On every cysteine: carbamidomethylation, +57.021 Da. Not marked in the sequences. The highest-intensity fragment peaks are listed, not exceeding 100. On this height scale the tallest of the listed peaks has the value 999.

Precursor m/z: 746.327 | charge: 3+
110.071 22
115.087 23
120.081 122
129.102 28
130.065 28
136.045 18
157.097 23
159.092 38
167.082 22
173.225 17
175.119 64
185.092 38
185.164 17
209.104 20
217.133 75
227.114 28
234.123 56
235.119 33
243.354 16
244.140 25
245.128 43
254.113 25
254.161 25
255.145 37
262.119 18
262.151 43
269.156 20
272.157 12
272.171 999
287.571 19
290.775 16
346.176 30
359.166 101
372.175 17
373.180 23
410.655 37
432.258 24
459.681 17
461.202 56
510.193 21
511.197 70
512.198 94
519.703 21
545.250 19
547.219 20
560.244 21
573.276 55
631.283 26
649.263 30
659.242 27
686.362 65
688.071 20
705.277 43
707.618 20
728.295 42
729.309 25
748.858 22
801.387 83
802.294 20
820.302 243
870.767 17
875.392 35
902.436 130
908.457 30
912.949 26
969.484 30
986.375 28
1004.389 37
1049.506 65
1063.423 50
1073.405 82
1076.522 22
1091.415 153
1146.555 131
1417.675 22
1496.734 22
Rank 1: SRDWCDPSSPFTDLWDPR, 0.99
Mods: only the fixed ones | Calculated mass: 2235.9644 Da | Share of listed intensity explained: 72% | Protein: Seed maturation protein PM31 (PM31, Q9XET1) | Location: 13-30 | Species: Glycine max | Order not shown by the fragments: S1-R2, P7-S8, W15-D16
Assignments: y(1) (175.119); y(2) (272.171); y(4) (573.276); y(5) (686.362); y(6) (801.387); y(7) (902.436); y(8) (1049.506); y(9) (1146.555); y(12) (1417.675); b(2) (244.140); b(3) (359.166); b(4) (545.250); b(5) (705.277); b(6) (820.302); b(6)^2 (410.655); b(8) (1004.389); b(9) (1091.415); y(2)-H2O (254.161); y(2)-NH3 (255.145); b(2)-NH3 (227.114); b(6)-H2O (802.294); b(8)-H2O (986.375); b(9)-H2O (1073.405); a(9) (1063.423); internal-PS-CO (157.097); internal-PS-H2O (167.082); internal-PS (185.092); internal-PF-CO (217.133); internal-PF (245.128); internal-PFT (346.176); internal-PFTD (461.202); immonium F (120.081); immonium W (159.092)

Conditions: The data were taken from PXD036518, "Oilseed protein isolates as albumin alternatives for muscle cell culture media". For digestion, trypsin was used. Precursors were fragmented using HCD; instrument: Orbitrap Exploris 480.